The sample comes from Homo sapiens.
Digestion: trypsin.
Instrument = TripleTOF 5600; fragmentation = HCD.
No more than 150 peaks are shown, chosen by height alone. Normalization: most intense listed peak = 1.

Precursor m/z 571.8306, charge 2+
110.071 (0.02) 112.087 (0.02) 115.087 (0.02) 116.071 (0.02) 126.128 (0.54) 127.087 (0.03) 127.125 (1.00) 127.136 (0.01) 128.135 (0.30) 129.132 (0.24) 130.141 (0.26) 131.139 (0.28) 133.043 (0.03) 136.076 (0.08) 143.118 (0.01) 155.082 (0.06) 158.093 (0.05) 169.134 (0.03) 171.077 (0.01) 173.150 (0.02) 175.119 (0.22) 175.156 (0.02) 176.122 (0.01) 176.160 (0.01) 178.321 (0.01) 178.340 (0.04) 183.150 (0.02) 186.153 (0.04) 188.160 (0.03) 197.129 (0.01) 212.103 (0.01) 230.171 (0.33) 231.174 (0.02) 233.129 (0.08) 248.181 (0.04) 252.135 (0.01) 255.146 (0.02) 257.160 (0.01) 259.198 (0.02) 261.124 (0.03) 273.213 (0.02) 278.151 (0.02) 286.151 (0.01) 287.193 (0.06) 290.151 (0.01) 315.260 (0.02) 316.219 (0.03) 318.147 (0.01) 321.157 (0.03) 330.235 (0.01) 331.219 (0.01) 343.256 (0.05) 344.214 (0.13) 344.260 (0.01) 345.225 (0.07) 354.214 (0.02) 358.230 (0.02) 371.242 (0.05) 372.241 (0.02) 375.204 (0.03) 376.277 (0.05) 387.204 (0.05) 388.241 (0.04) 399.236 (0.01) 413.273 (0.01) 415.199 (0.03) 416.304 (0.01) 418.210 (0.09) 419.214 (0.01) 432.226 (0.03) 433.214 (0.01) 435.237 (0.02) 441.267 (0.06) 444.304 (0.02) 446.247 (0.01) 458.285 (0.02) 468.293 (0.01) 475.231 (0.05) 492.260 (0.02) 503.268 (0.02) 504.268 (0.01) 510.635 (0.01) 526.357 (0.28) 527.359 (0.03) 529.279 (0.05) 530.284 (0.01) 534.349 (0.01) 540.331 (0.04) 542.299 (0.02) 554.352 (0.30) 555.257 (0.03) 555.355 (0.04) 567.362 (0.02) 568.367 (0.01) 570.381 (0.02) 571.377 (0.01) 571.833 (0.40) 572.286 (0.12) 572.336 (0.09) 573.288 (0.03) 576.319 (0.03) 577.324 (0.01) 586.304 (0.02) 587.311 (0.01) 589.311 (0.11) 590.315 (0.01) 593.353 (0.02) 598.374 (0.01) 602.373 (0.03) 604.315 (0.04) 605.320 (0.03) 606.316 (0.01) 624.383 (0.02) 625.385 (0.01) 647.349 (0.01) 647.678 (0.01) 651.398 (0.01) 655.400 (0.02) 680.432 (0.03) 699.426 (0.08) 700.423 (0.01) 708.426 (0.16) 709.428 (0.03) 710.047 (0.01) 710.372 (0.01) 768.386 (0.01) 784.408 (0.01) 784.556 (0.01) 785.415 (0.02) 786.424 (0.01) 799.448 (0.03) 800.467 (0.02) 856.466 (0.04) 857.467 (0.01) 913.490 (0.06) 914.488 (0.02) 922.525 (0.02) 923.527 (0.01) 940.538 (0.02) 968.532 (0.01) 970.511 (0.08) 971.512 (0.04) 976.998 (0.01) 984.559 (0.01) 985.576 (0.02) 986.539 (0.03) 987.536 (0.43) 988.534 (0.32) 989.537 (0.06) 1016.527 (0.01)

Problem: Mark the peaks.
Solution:
y1+ +R 175.119
y3+ +PY 435.237
y4+ +G 492.260
y5+ +P 589.311
y7+ +PL 799.448
y8+ +G 856.466
b1+ +[TMT6plex]-G 287.193
b2+ +G 344.214
b3+ +P 441.267
b4+ +L 554.352
b5+ +P 651.398
b6+ +G 708.426
y1-NH3+ 158.093
y2-NH3+ 321.157
y3-NH3+ 418.210
y4-NH3+ 475.231
a1+ 259.198
a2+ 316.219
a3+ 413.273
a4+ 526.357
a6+ 680.432
p++ 571.833
int PGP 252.135
int GPY 318.147
int PGPY 415.199
Imm-R-NH3 112.087
Imm-Y 136.076
tag ion 230.171
tag reporter 126.128
tag reporter 127.125
tag reporter 127.136
tag reporter 128.135
tag reporter 129.132
tag reporter 130.141
tag reporter 131.139
y1+ isotope 176.122
tag ion isotope 231.174
y3-NH3+ isotope 419.214
a4+ isotope 527.359
b4+ isotope 555.355
p++ isotope 572.336
y5+ isotope 590.315
b6+ isotope 709.428
y8+ isotope 857.467

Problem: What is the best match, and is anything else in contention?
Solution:
1. [TMT6plex]-GGPLPGPYR	0.99